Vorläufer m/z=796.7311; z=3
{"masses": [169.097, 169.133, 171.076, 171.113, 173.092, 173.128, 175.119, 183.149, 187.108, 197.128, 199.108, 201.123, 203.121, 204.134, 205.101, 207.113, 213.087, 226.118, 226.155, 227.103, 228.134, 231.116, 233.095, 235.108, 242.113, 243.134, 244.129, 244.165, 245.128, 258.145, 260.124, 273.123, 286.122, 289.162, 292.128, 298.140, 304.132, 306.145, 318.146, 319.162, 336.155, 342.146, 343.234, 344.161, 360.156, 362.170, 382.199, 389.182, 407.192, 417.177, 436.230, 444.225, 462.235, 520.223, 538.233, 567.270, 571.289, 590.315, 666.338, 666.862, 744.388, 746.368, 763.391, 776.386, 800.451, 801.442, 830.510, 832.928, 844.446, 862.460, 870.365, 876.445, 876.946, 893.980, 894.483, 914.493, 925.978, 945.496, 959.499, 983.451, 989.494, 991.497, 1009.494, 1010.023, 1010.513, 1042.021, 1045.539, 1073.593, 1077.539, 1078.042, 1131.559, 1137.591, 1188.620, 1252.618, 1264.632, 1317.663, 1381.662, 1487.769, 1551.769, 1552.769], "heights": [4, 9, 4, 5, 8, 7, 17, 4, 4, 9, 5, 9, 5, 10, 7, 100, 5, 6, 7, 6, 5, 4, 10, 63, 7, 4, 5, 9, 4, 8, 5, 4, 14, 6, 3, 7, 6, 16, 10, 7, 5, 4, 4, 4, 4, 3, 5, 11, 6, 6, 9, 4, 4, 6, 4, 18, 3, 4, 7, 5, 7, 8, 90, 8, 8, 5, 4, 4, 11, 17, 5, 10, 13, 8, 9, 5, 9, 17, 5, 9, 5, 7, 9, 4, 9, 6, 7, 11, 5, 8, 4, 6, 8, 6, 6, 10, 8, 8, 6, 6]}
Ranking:
1. AYATMVSLGIEDKM[Oxidation]VPVMFNR	99%
Monoisotopic mass: 2387.1687 Da | Precursor error: +1.1 ppm | Intensity explained: 79% | Cleavages seen: 18 of 20 | Observed mass: 2387.171 Da | Order not shown by the fragments: A1-Y2, G9-I10
Marked peaks:
y1 +R: 175.119
y2 +N: 289.162
y3 +F: 436.230
y4 +M: 567.270
y5 +V: 666.338
y6 +P: 763.391
y6^2: 382.199
y7 +V: 862.460
y8 +M[Oxidation]: 1009.494
y9 +K: 1137.591
y10 +D: 1252.618
y11 +E: 1381.662
y13 +GI: 1551.769
y13^2: 776.386
y14^2 +L: 832.928
y15^2 +S: 876.445
y16^2 +V: 925.978
y17^2 +M: 991.497
y18^2 +T: 1042.021
y19^2 +A: 1077.539
b2 +AY: 235.108
b3 +A: 306.145
b4 +T: 407.192
b5 +M: 538.233
y6-NH3: 746.368
y8-CH4SO: 945.496
y9-CH4SO: 1073.593
y10-CH4SO: 1188.620
y11-CH4SO: 1317.663
y13-CH4SO: 1487.769
y13-CH4SO^2: 744.388
y15-CH4SO^2: 844.446
y16-CH4SO^2: 893.980
y17-CH4SO^2: 959.499
y18-CH4SO^2: 1010.023
y19-CH4SO^2: 1045.539
b4-H2O: 389.182
b5-H2O: 520.223
a2: 207.113
internal VS-H2O: 169.097
internal VP-CO: 169.133
internal LG: 171.113
internal AT: 173.092
internal SL-CO: 173.128
internal VS: 187.108
internal VP: 197.128
internal SL: 201.123
internal MV-CO: 203.121
internal TM-CO: 205.101
internal MV: 231.116
internal TM: 233.095
internal IE: 243.134
internal DK: 244.129
internal SLG: 258.145
internal ATM-H2O: 286.122
internal ATM: 304.132
internal MVS: 318.146
internal YAT: 336.155
internal M[Oxidation]VP: 344.161
y15^2 iso1: 876.946
y16-CH4SO^2 iso1: 894.483
y19^2 iso1: 1078.042
y13 iso1: 1552.769

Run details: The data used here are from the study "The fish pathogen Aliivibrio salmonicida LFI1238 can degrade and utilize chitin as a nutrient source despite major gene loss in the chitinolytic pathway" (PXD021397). The sample is from Aliivibrio salmonicida LFI1238. Experimental condition: strain: LFI1238; medium: minimal medium with 1% beta-chitin as sole carbon source; time: mid-exponential phase. Protein digestion was performed with trypsin. The spectra come from Q Exactive, and fragmentation was by HCD.